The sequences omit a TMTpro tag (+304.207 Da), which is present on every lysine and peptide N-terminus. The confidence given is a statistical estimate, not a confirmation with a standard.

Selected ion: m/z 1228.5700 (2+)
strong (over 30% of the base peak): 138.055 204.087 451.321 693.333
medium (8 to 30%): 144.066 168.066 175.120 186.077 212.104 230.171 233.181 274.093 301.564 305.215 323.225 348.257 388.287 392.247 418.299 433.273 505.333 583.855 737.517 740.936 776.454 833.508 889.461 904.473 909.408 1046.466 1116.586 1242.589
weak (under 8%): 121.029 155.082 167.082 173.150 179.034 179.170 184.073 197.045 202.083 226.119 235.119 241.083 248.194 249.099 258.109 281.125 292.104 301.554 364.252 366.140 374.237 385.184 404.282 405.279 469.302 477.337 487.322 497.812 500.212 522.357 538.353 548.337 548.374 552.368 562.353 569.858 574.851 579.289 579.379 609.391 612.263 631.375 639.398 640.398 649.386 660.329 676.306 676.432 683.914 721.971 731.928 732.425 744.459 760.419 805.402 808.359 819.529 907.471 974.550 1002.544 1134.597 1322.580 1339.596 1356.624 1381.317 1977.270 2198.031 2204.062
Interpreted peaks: 175.120 is y1+; 579.289 is y4+; 693.333 is y5+; 808.359 is y6+; 909.408 is y7+; 1046.466 is y8+; 1242.589 is y10+; 1356.624 is y11+; 392.247 is b1+; 505.333 is b2+; 562.353 is b3+; 676.306 is y5-NH3+; 1339.596 is y11-NH3+; 487.322 is b2-H2O+; 631.375 is b4-H3PO4+; 760.419 is b5-H3PO4+; 889.461 is b6-H3PO4+; 1002.544 is b7-H3PO4+; 1116.586 is b8-H3PO4+; 364.252 is a1+; 477.337 is a2+; 305.215 is intact tag
Peptide: SLGS[Phospho]EEINPVHTDNFQER
Estimated probability: 0.90
Calculated mass: 2455.1341 Da | Share of listed intensity explained: 26% | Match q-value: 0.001 | Protein: Fractalkine (Cx3cl1, O35188) | Neutral mass: 2455.125 Da | Residues whose order the peaks leave open: S4-I7, P9-V10, F15-E17

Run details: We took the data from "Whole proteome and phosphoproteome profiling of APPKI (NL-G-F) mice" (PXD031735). The sample was obtained from Mus musculus. Sample details: material: brain. The digestion used trypsin. The peptide ions were fragmented by HCD; the mass spectrometer was Q Exactive HF.